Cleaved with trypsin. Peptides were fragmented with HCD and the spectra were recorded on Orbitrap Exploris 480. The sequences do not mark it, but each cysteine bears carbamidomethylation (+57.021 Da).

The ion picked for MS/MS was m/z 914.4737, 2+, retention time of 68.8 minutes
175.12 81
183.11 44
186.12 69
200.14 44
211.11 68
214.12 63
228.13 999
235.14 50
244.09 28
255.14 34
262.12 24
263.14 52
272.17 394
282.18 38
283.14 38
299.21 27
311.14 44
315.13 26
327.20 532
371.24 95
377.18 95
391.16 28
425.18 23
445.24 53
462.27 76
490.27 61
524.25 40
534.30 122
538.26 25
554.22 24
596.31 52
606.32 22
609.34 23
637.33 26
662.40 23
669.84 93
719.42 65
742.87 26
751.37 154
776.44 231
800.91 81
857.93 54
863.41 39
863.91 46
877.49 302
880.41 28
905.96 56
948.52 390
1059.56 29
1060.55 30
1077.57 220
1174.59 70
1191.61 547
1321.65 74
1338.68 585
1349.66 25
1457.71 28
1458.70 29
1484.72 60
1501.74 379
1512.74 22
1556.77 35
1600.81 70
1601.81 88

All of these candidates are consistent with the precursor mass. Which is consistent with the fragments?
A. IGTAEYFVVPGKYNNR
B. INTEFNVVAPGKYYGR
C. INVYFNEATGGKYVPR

Answer: C
Counting the matched b and y ions gives 5 for A, 5 for B and 26 for C.

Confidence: 99%
Identified fragments: 228.13 b2; 1338.68 y12; 1191.61 y11; 327.20 b3; 272.17 y2; 948.52 y9; 1501.74 y13; 877.49 y8; 776.44 y7; 1077.57 y10; 751.37 b6; 534.30 y4; 371.24 y3; 377.18 int. NVY; 669.84 y12++; 1601.81 y14 isotope; 175.12 y1; 800.91 y14++; 462.27 a4; 1321.65 y12-NH3; 1600.81 y14; 1174.59 y11-NH3; 186.12 int. GK; 211.11 b2-NH3; 719.42 y6; 214.12 int. NV; 490.27 b4; 1484.72 y13-NH3; 905.96 precursor-NH3++; 857.93 y15++; 263.14 int. VY; 596.31 y11++; 235.14 int. VY-CO; 200.14 a2; 311.14 int. YF; 524.25 int. NVYF; 283.14 int. YF-CO; 1556.77 b14; 255.14 y2-NH3; 1060.55 y10-NH3; 1059.56 y10-H2O; 391.16 int. FNE; 880.41 b7; 244.09 int. NE; 1457.71 b13; 299.21 a3; 315.13 int. NEA; 637.33 b5; 554.22 int. YFNE; 262.12 int. FN; 425.18 int. YFN; 609.34 a5; 662.40 y5